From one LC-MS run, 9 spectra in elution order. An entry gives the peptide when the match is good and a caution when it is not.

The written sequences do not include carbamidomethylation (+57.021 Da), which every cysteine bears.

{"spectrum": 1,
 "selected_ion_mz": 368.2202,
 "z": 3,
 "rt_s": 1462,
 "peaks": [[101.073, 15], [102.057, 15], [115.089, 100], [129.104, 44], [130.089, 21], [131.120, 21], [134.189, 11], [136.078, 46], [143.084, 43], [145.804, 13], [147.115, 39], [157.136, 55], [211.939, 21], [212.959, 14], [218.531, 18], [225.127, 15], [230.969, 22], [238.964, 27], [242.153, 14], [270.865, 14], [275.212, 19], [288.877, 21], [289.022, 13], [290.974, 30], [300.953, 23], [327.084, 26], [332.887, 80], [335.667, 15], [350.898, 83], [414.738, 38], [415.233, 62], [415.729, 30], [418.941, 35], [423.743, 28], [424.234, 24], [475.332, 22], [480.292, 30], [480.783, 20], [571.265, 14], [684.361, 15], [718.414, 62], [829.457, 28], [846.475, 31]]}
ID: AAIQNESIKK as its M+1 isotope
Posterior probability: 99%
Peaks accounted for: Imm-Q = 101.073; Imm-E = 102.057; a2 = 115.089; y1-H2O = 129.104; y1-NH3 = 130.089; b2 = 143.084; y1 = 147.115; y2 = 275.212; y7-H2O^2 = 414.738; y7-NH3^2 = 415.233; y7^2 = 423.743; y4 = 475.332; y8^2 = 480.292; y6 = 718.414; y7-NH3 = 829.457; y7 = 846.475

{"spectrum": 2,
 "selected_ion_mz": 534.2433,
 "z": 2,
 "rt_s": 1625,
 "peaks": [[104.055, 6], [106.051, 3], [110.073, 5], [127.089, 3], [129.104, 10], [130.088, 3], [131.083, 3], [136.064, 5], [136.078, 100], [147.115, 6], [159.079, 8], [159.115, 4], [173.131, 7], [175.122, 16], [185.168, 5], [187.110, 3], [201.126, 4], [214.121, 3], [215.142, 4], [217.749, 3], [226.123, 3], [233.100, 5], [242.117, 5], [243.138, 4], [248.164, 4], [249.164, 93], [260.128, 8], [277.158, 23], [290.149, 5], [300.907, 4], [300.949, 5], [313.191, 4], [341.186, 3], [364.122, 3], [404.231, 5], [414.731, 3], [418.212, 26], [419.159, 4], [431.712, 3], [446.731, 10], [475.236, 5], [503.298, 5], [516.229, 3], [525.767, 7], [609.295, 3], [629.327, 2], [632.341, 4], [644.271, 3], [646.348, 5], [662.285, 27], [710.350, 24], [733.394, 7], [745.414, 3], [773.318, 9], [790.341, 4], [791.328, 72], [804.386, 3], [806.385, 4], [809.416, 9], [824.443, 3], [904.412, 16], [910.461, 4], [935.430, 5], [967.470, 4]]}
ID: YLEEN(deam)QDR
Posterior probability: 98%
Peaks accounted for: Imm-Y = 136.078; y1 = 175.122; internal LE-CO = 215.142; internal LE = 243.138; a2 = 249.164; b2 = 277.158; y2 = 290.149; y3 = 418.212; y5-H2O = 644.271; y5 = 662.285; y6-H2O = 773.318; y6 = 791.328; y7 = 904.412

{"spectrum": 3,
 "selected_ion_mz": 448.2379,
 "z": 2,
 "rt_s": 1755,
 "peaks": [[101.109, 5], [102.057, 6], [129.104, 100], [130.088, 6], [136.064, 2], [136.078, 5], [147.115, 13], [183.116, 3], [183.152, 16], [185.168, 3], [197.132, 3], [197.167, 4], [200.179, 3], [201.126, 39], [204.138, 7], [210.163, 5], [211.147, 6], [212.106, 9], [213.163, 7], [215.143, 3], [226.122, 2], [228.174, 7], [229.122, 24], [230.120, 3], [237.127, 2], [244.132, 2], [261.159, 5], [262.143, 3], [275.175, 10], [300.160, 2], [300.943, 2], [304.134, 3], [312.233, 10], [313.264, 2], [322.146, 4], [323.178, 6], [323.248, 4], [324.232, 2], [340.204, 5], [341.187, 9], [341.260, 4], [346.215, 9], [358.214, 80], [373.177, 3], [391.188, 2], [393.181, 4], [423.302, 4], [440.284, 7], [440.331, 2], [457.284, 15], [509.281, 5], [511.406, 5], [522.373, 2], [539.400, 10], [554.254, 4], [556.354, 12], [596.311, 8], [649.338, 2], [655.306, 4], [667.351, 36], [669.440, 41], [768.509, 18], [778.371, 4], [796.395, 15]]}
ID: VEASYAAGK
Posterior probability: 99%
Peaks accounted for: Imm-K = 101.109; Imm-E = 102.057; y1-H2O = 129.104; y1-NH3 = 130.088; Imm-Y = 136.078; y1 = 147.115; a2 = 201.126; y2 = 204.138; b2 = 229.122; y3 = 275.175; b3 = 300.160; internal ASY-H2O = 304.134; internal ASY = 322.146; y4 = 346.215; internal ASYA = 393.181; y5 = 509.281; y6 = 596.311; y7-H2O = 649.338; y7 = 667.351; y8 = 796.395

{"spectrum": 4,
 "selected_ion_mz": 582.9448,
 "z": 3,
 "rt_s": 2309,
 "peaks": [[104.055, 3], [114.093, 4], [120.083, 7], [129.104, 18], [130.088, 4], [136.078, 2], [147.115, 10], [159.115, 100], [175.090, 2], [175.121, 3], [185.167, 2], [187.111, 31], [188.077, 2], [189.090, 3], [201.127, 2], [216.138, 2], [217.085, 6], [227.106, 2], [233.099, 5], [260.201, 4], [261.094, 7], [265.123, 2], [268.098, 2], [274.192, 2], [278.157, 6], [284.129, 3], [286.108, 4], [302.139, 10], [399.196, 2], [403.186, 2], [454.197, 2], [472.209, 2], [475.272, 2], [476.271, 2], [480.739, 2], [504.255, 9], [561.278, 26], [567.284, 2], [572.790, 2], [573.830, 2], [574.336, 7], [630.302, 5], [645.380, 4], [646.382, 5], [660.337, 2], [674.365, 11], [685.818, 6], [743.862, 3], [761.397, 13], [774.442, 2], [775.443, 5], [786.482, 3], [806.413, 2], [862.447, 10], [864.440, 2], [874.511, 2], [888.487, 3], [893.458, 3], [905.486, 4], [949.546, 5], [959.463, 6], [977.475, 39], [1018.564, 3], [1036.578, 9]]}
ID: MEVQN(deam)GGHGTNFGIER
Posterior probability: 30%
Peaks accounted for: Imm-M = 104.055; Imm-F = 120.083; y1 = 175.121; a2 = 233.099; b2 = 261.094; y11^2 = 572.790; y12^2 = 630.302; y13-NH3^2 = 685.818; y14^2 = 743.862; y8 = 893.458

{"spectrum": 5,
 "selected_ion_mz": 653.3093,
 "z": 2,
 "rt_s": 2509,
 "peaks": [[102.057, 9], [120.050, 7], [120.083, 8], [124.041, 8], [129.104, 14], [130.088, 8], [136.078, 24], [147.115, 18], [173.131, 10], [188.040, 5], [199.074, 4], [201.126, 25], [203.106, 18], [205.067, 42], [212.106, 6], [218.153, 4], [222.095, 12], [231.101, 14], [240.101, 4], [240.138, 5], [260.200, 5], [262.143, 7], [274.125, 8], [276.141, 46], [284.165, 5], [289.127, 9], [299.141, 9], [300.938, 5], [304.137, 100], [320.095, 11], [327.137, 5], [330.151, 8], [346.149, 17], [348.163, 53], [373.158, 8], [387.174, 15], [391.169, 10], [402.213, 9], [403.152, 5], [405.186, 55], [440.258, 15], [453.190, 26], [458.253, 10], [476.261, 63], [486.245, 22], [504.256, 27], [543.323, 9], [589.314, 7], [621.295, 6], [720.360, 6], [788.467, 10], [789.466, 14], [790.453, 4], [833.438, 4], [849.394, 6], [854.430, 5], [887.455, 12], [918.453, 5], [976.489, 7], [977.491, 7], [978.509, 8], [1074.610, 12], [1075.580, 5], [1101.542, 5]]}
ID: GM(ox)DVTDQPALDK
Posterior probability: 70%
Peaks accounted for: y1-H2O = 129.104; y1-NH3 = 130.088; y1 = 147.115; b2 = 205.067; y2 = 262.143; b3 = 320.095; y5 = 543.323; y8 = 887.455; y10 = 1101.542

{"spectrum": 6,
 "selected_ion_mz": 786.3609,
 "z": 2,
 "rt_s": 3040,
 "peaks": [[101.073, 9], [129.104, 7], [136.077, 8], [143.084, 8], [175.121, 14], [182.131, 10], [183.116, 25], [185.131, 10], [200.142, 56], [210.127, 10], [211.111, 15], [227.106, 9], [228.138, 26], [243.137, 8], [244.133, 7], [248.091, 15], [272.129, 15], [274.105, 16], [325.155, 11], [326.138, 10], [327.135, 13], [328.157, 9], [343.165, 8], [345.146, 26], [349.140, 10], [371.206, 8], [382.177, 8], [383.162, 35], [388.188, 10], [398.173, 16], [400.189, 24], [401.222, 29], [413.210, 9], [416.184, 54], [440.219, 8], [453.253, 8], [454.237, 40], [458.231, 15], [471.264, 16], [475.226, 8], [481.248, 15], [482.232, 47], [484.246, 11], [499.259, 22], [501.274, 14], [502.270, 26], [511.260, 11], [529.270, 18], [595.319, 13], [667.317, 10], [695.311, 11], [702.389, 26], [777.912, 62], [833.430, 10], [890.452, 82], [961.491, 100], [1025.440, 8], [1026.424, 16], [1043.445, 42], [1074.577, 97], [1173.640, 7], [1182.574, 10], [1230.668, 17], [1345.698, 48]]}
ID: AASDAIPETFGYTND
Posterior probability: 90%
Peaks accounted for: Imm-Y = 136.077; b2 = 143.084; y2 = 248.091; b4-H2O = 327.135; b4 = 345.146; y3 = 349.140; a5 = 388.188; b5-H2O = 398.173; b5 = 416.184; a6 = 501.274; b6-H2O = 511.260; b6 = 529.270; y9-H2O = 1025.440; y9-NH3 = 1026.424; y9 = 1043.445

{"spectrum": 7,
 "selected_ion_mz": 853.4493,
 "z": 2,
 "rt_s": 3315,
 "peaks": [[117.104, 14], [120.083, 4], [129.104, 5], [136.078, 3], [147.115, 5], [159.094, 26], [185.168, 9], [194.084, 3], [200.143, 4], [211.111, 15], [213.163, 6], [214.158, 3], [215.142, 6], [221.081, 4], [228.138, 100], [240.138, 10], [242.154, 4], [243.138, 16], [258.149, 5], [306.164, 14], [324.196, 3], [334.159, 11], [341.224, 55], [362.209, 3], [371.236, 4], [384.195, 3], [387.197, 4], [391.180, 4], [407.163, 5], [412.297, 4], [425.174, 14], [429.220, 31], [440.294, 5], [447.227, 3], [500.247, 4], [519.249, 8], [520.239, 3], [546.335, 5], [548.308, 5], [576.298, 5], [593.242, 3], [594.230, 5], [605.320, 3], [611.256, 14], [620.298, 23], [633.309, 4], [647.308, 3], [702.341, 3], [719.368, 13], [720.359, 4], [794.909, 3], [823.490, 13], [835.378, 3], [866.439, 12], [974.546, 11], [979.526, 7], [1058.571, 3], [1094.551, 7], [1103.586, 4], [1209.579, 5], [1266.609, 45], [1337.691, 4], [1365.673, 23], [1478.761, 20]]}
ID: VQLVGDDLFVTNT(fo)EK
Posterior probability: 85%
Peaks accounted for: Imm-F = 120.083; y1-H2O = 129.104; y1 = 147.115; internal LV-CO = 185.168; a2 = 200.143; b2-NH3 = 211.111; internal LV = 213.163; internal QL-CO = 214.158; b2 = 228.138; internal QL = 242.154; y2-H2O = 258.149; b3-NH3 = 324.196; b3 = 341.224; y3-H2O = 387.197; a4 = 412.297; b4 = 440.294; y4 = 519.249; y5 = 620.298; y6-NH3 = 702.341; y6 = 719.368; y14-H2O^2 = 794.909; y7 = 866.439; y8 = 979.526; y9 = 1094.551; y10 = 1209.579; y11 = 1266.609; y12 = 1365.673; y13 = 1478.761

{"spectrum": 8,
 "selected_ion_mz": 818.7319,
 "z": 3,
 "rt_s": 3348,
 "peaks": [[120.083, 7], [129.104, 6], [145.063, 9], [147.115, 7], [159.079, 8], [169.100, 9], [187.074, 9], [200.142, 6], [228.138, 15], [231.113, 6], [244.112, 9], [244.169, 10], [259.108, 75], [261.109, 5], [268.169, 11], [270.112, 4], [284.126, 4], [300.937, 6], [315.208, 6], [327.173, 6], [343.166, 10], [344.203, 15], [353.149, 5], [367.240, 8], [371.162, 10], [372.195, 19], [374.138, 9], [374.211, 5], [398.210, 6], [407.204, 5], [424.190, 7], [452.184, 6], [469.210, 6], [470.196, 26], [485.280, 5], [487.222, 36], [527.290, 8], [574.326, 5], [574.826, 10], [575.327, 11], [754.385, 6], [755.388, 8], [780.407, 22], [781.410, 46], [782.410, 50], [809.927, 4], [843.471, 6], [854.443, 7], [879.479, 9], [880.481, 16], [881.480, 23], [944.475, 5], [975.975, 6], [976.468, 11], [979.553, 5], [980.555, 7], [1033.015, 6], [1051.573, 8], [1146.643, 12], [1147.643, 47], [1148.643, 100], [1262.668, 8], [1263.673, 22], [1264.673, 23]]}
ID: DATTLDELM(ox)EQLEEKYPDAPK as its M+2 isotope
Posterior probability: 70%
Other possibilities: DATTLDELM(ox)EQ(deam)LEEKYPDAPK as its M+1 isotope [10%]
A deamidated peptide is hard to tell from a heavier isotope of the unmodified one.
Peaks accounted for (top candidate): y1-H2O = 129.104; y1 = 147.115; a2 = 159.079; b2 = 187.074; y2 = 244.169; b3-H2O = 270.112; y3 = 315.208; b4-H2O = 371.162; y5 = 527.290; y16^2 = 975.975

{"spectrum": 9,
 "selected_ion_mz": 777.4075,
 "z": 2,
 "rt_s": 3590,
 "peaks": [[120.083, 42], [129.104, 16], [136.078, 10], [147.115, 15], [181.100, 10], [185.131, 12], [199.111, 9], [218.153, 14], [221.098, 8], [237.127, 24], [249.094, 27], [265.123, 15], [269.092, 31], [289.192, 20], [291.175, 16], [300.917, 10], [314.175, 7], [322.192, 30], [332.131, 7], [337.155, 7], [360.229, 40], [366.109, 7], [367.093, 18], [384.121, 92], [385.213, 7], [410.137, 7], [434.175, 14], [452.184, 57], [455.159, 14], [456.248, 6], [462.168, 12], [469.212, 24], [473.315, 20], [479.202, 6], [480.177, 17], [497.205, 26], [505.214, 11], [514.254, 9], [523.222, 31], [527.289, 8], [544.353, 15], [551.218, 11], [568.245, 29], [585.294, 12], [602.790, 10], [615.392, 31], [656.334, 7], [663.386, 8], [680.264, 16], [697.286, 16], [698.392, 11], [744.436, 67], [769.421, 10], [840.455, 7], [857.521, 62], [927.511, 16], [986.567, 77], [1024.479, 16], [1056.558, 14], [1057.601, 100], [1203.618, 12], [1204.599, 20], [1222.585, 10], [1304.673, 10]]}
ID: D(-h2o)GNDLAEIEAAIAAAK
Posterior probability: 75%
Other possibilities: DGND(-h2o)LAEIEAAIAAAK [10%]
Localization is not certain.
Peaks accounted for (top candidate): y1-H2O = 129.104; y1 = 147.115; internal LA = 185.131; y2 = 218.153; b3 = 269.092; y3 = 289.192; internal LAE = 314.175; y4 = 360.229; b4-H2O = 366.109; b4-NH3 = 367.093; b4 = 384.121; internal IEAA = 385.213; a5 = 469.212; y5 = 473.315; b5-NH3 = 480.177; b5 = 497.205; y6 = 544.353; b6-NH3 = 551.218; b6 = 568.245; y7 = 615.392; b7-NH3 = 680.264; b7 = 697.286; y8 = 744.436; y9 = 857.521; y10 = 986.567; y11 = 1057.601

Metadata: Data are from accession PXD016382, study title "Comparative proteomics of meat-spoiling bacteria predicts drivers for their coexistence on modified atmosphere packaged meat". Recorded for this sample: material: bacterial cells; medium: meat simulation medium; time: exponential growth phase. Cleaved with trypsin. The fragmentation method was HCD, and the measurements were made on Q Exactive HF-X.